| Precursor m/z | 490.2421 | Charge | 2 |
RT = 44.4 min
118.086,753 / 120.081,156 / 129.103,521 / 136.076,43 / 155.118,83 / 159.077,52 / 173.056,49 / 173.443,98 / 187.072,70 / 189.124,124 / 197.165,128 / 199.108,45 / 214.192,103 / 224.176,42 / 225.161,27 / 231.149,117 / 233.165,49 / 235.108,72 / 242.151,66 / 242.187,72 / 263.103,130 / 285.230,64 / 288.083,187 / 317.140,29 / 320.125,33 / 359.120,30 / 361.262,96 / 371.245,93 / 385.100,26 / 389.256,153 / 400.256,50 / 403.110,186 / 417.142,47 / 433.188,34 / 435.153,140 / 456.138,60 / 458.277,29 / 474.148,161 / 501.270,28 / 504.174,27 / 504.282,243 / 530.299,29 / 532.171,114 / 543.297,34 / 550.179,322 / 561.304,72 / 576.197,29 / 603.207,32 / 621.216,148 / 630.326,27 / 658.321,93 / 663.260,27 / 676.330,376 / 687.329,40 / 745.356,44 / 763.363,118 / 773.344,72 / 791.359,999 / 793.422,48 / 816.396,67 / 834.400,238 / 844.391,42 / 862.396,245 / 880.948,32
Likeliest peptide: KIFDGDDAV, probability 0.99
Mods: none
Molecular formula: C43H66N10O16
Matched intensity: 66%
Cleavages seen: 7 of 8
Taxon: Homo sapiens
Measured neutral mass: 978.470 Da
Marked peaks:
118.086,753 <y1> / 120.081,156 <imm(F)> / 129.103,521 <n/a> / 136.076,43 <n/a> / 155.118,83 <n/a> / 159.077,52 <internal-DA-CO> / 173.056,49 <internal-DG> / 173.443,98 <n/a> / 187.072,70 <internal-DA> / 189.124,124 <y2> / 197.165,128 <n/a> / 199.108,45 <n/a> / 214.192,103 <a2> / 224.176,42 <b2-H2O> / 225.161,27 <b2-NH3> / 231.149,117 <n/a> / 233.165,49 <n/a> / 235.108,72 <internal-FD-CO> / 242.151,66 <n/a> / 242.187,72 <b2> / 263.103,130 <internal-FD> / 285.230,64 <n/a> / 288.083,187 <internal-DGD> / 317.140,29 <n/a> / 320.125,33 <internal-FDG> / 359.120,30 <internal-GDDA> / 361.262,96 <a3> / 371.245,93 <b3-H2O> / 385.100,26 <n/a> / 389.256,153 <b3> / 400.256,50 <n/a> / 403.110,186 <internal-DGDD> / 417.142,47 <n/a> / 433.188,34 <n/a> / 435.153,140 <internal-FDGD> / 456.138,60 <n/a> / 458.277,29 <n/a> / 474.148,161 <n/a> / 501.270,28 <n/a> / 504.174,27 <n/a> / 504.282,243 <b4> / 530.299,29 <n/a> / 532.171,114 <n/a> / 543.297,34 <b5-H2O> / 550.179,322 <n/a> / 561.304,72 <b5> / 576.197,29 <n/a> / 603.207,32 <n/a> / 621.216,148 <n/a> / 630.326,27 <n/a> / 658.321,93 <b6-H2O> / 663.260,27 <n/a> / 676.330,376 <b6> / 687.329,40 <n/a> / 745.356,44 <n/a> / 763.363,118 <a7> / 773.344,72 <b7-H2O> / 791.359,999 <b7> / 793.422,48 <n/a> / 816.396,67 <n/a> / 834.400,238 <a8> / 844.391,42 <b8-H2O> / 862.396,245 <b8> / 880.948,32 <n/a>

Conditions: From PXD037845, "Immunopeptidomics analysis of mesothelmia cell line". The sample derives from Homo sapiens. Enzyme field: none; sample not digested. The experiment used Orbitrap Fusion as its mass spectrometer.